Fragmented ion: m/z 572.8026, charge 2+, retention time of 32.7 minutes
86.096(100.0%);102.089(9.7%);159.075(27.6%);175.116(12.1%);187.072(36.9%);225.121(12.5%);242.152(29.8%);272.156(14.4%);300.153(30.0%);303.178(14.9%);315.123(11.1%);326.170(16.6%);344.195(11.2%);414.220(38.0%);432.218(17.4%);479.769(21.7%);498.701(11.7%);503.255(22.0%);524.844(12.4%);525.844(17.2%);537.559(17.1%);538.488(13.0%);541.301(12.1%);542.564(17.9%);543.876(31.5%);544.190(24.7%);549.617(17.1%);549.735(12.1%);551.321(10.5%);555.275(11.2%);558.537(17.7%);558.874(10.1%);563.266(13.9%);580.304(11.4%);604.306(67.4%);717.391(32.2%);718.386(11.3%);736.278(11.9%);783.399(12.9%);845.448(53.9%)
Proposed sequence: GEIQITAEQR
Confidence in the match: confident
Intensity explained: 60%
Backbone bonds with an ion: 8 of 9
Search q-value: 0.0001
Source protein: RNA-associated protein (HFX_1422, I3R4H2)
Taxon: Haloferax mediterranei
Residues the ladder does not order: G1-E2
Peak annotations: 175.12 y1, 303.18 y2, 432.22 y3, 503.26 y4, 604.31 y5, 717.39 y6, 845.45 y7, 479.77 y8++, 187.07 b2, 300.15 b3, 541.30 b5, 414.22 y7-H2O++, 159.08 a2, 272.16 a3, 242.15 IQ internal, 86.10 imm. L/I

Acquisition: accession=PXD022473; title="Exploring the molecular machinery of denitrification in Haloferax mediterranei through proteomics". Species of origin: Haloferax mediterranei ATCC 33500. Recorded for this sample: strain: R-4 (ATCC 33500); material: membrane fraction (detergent micelles); genotype: wild type; treatment: anaerobic with 50 mM nitrate (denitrifying); time: 6 days anaerobic incubation; medium: 20% salt water with 0.5% yeast extract; extract: Triton X-100 solubilised membrane proteins; method: reversed-phase peptide LC, positive ESI QTOF, Auto MS/MS. Peptides were produced with trypsin as the protease. Tandem mass spectra were obtained by CID.